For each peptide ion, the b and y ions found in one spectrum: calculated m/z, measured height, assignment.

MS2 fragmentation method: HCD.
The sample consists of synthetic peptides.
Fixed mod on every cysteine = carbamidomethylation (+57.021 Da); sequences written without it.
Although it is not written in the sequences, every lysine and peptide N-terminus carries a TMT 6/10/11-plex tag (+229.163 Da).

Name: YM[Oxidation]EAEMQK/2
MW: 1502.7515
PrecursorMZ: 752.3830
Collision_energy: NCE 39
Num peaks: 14
376.28 100 y1
393.23 99 b1
504.33 51 y2
540.27 9 b2
635.37 61 y3
669.31 11 b3
740.35 8 b4
764.42 28 y4
835.45 37 y5
869.39 13 b5
964.50 21 y6
1000.43 6 b6
1111.53 3 y7
1128.49 3 b7

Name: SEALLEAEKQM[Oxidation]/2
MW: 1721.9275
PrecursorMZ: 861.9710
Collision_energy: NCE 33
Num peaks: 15
317.20 17 b1
446.24 42 b2
517.28 42 b3
630.37 58 b4
651.37 8 y3
715.42 67 b9^2+
743.45 50 b5
779.45 100 b10^2+
780.41 17 y4
851.45 25 y5
872.49 58 b6
943.53 17 b7
980.49 17 y6
1072.57 25 b8
1093.58 8 y7

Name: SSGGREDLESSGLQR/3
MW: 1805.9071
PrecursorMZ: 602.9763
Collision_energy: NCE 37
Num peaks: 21
175.12 38 y1
337.69 14 b5^2+
402.21 5 b6^2+
459.73 100 b7^2+
461.26 5 b3
473.28 10 y4
516.27 10 b8^2+
518.28 10 b4
560.32 10 y5
580.79 19 b9^2+
624.31 5 b10^2+
647.35 43 y6
667.82 10 b11^2+
696.33 57 b12^2+
745.86 10 y14^2+
752.88 29 b13^2+
776.39 24 y7
816.90 24 b14^2+
889.47 48 y8
1004.50 10 y9
1133.54 5 y10

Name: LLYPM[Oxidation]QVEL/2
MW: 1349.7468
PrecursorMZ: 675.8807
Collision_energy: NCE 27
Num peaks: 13
132.10 2 y1
261.14 7 y2
343.25 3 b1
360.21 4 y3
456.34 13 b2
488.27 2 y4
619.40 100 b3
716.45 2 b4
732.36 9 y6
863.49 26 b5
991.55 26 b6
1090.62 16 b7
1219.66 1 b8

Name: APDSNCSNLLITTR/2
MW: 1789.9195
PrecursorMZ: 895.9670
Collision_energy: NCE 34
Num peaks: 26
175.12 18 y1
276.17 5 y2
301.21 100 b1
377.21 15 y3
398.26 2 b2
490.30 10 y4
513.29 48 b3
600.32 4 b4
603.38 8 y5
714.36 6 b5
716.47 4 y6
745.87 10 y13^2+
830.51 3 y7
917.54 7 y8
961.42 2 b7
1075.47 9 b8
1077.57 5 y9
1188.55 9 b9
1191.61 4 y10
1278.65 34 y11
1301.64 8 b10
1393.67 3 y12
1414.72 3 b11
1490.73 38 y13
1515.77 1 b12
1616.82 2 b13

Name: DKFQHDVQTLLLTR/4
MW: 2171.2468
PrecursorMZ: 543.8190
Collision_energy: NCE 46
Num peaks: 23
175.12 20 y1
276.17 7 y2
345.20 8 b1
351.73 16 b2^2+
372.22 12 b5^3+
389.25 14 y3
410.56 35 b6^3+
425.27 33 b3^2+
443.58 2 b7^3+
489.29 100 b4^2+
502.33 22 y4
557.82 9 b5^2+
615.34 41 b6^2+
615.42 7 y5
664.87 3 b7^2+
702.46 2 b2
716.47 15 y6
728.90 1 b8^2+
844.53 8 y7
849.52 3 b3
943.59 2 y8
977.58 3 b4
1058.62 1 y9

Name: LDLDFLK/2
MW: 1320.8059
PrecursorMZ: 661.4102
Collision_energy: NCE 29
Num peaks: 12
343.25 32 b1
376.28 25 y1
458.28 70 b2
489.36 17 y2
571.37 10 b3
636.43 86 y3
686.39 100 b4
751.46 10 y4
833.46 5 b5
864.54 70 y5
946.54 22 b6
979.57 37 y6

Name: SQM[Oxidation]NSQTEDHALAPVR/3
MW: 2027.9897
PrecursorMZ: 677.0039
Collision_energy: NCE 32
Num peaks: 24
175.12 58 y1
371.24 33 y3
382.23 58 y7^2+
439.75 25 y8^2+
442.28 58 y4
445.26 17 b2
554.79 17 y10^2+
555.36 83 y5
592.30 17 b3
626.40 100 y6
662.34 17 y12^2+
702.31 42 b10^2+
706.34 33 b4
737.83 50 b11^2+
763.46 33 y7
793.37 17 b5
794.37 33 b12^2+
829.89 25 b13^2+
878.48 33 y8
921.43 17 b6
1007.53 25 y9
1108.57 42 y10
1151.52 8 b8
1266.55 33 b9